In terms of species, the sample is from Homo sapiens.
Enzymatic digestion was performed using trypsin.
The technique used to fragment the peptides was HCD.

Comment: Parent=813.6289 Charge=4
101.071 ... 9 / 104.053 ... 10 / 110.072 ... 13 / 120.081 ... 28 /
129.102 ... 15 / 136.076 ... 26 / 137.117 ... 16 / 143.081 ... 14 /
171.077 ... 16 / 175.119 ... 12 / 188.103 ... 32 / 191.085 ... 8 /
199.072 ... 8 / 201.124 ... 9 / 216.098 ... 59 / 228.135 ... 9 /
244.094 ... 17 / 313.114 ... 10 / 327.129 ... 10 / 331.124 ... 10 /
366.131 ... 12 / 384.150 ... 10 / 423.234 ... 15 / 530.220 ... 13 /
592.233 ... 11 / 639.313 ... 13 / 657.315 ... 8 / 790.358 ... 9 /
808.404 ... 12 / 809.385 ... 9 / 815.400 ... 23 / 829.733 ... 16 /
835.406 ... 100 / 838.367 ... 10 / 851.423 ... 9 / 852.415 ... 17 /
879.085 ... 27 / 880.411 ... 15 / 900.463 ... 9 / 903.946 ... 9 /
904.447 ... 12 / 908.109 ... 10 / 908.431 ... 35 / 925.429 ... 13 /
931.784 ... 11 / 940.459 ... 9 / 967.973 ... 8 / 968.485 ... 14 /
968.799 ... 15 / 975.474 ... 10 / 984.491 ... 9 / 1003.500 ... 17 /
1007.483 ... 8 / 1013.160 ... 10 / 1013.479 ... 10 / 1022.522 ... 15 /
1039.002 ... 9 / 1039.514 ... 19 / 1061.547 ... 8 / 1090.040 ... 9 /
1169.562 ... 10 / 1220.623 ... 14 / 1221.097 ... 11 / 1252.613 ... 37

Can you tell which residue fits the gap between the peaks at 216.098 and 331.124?
A residue mass of 115.027, that of aspartate (D), matches the observed gap of 115.026.

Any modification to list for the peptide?
Modified: yes (carbamidomethylation on C17 and oxidation on M20).

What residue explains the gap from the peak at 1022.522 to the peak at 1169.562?
Between the peaks lies a gap of 147.040, matching methionine (M) with oxidation, for which the residue mass is 147.035.

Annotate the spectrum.
175.119 [y1]; 423.234 [y3]; 639.313 [y5]; 852.415 [y7]; 1022.522 [y9]; 1169.562 [y10]; 790.358 [y13++]; 903.946 [y15++]; 967.973 [y16++]; 1003.500 [y17++]; 1039.002 [y18++]; 1252.613 [y22++]; 835.406 [y22+++]; 879.085 [y23+++]; 908.109 [y24+++]; 931.784 [y25+++]; 216.098 [b2]; 331.124 [b3]; 530.220 [b5]; 199.072 [b2-NH3]; 313.114 [b3-H2O]; 188.103 [a2]; 809.385 [prec-NH3++++]; 143.081 [int AA]; 201.124 [int VT]; 228.135 [int IN]; 244.094 [int DQ]; 327.129 [int PDN]; 101.071 [Q immonium]; 104.053 [M immonium]; 110.072 [H immonium]; 120.081 [F immonium]; 904.447 [y15++ isotope]

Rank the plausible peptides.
{"NTDQASMPDNTAAQKVC(cam)HLM(ox)GINVTDFTR": 0.99}

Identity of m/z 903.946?
Assignment for m/z 903.946: y15++, i.e. the last 15 residues (KVCHLMGINVTDFTR), charge 2+.

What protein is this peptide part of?
Myosin-11 (MYH11, P35749), residues 366 to 394.

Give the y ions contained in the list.
y1, y3, y5, y7, y9, y10, y13, y15, y16, y17, y18, y22, y23, y24 and y25.